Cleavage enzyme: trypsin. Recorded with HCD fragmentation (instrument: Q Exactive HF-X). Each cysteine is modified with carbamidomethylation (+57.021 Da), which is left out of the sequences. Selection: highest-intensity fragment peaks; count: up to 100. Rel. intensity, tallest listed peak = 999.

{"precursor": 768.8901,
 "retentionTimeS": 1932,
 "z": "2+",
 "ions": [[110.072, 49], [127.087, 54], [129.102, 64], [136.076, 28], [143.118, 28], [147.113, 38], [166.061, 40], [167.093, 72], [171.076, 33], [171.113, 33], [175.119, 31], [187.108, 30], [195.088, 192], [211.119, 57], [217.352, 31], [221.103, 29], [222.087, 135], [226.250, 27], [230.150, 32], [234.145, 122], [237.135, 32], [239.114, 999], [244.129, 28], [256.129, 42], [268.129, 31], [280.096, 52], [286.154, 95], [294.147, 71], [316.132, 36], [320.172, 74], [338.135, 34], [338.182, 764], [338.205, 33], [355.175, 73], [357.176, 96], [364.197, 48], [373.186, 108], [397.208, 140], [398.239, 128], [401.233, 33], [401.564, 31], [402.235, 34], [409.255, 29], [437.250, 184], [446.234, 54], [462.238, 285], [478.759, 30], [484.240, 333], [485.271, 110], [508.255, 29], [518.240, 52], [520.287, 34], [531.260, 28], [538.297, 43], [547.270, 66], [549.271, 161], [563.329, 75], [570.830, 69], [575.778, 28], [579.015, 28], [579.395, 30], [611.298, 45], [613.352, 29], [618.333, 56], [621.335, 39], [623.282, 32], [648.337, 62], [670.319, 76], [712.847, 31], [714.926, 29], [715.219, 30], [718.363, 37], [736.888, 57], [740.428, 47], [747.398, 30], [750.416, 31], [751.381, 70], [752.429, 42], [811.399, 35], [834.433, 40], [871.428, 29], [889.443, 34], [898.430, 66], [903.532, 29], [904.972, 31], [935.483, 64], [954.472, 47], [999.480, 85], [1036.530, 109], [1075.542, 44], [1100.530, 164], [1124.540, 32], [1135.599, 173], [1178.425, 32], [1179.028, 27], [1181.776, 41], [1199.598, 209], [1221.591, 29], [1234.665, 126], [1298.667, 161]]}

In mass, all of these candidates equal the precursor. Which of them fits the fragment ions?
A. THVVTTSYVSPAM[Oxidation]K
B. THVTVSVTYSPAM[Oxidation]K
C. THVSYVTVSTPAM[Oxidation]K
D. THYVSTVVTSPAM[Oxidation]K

Answer: A

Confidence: very high
Peak assignments:
110.072  H immonium
129.102  y1-H2O
136.076  Y immonium
147.113  y1
187.108  internal VS
211.119  a2
221.103  b2-H2O
230.150  y2-CH4SO
237.135  internal HV
239.114  b2
256.129  internal SPA
294.147  y2
316.132  internal PAM[Oxidation]
320.172  b3-H2O
338.182  b3
398.239  y4-CH4SO
409.255  a4
437.250  b4
462.238  y4
485.271  y5-CH4SO
520.287  b5-H2O
531.260  y5-H2O
538.297  b5
549.271  y5
621.335  b6-H2O
648.337  y6
718.363  y13^2+
736.888  precursor-CH4SO^2+
747.398  y7-CH4SO
811.399  y7
834.433  y8-CH4SO
871.428  b8-H2O
889.443  b8
898.430  y8
935.483  y9-CH4SO
999.480  y9
1036.530  y10-CH4SO
1075.542  b10
1100.530  y10
1135.599  y11-CH4SO
1199.598  y11
1234.665  y12-CH4SO
1298.667  y12